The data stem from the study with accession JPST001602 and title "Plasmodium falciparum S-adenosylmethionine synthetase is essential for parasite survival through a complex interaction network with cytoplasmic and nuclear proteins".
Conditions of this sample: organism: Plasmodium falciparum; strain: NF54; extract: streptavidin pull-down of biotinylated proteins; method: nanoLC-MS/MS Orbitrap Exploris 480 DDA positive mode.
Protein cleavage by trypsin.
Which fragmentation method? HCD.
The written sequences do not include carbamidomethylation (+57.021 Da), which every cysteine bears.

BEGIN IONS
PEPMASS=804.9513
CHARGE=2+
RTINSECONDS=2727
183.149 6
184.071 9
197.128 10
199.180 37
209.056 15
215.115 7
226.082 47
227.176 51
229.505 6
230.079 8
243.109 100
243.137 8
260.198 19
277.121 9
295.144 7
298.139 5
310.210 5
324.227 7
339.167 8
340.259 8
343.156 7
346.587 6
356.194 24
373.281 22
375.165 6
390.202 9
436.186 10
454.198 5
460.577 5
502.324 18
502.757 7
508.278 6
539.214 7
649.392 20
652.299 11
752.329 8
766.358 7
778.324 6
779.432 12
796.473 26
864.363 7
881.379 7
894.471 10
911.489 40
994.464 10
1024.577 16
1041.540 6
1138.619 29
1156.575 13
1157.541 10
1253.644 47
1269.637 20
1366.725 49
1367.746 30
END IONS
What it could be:
1. LLLIDFDGTLFVDK (0.99)
Molecular formula: C77H121N15O22
Calculated monoisotopic mass: 1607.8811 Da
Bonds covered: 7 of 13
Order not shown by the fragments: G8-L10, F11-K14
Peak labels: a2 at 199.180, b2 at 227.176, b3 at 340.259, y4 at 508.278, y7 at 779.432, y8 at 894.471, y9 at 1041.540, y10 at 1156.575, y11 at 1269.637
Probably co-isolated: NQLDNLDFFELLK, 2+, precursor 804.92. Ions: b2 at 243.109, y2 at 260.198, b3 at 356.194, y3 at 373.281, y4 at 502.324, y5 at 649.392, y7 at 911.489, y8 at 1024.577, y9 at 1138.619, y10 at 1253.644, y11 at 1366.725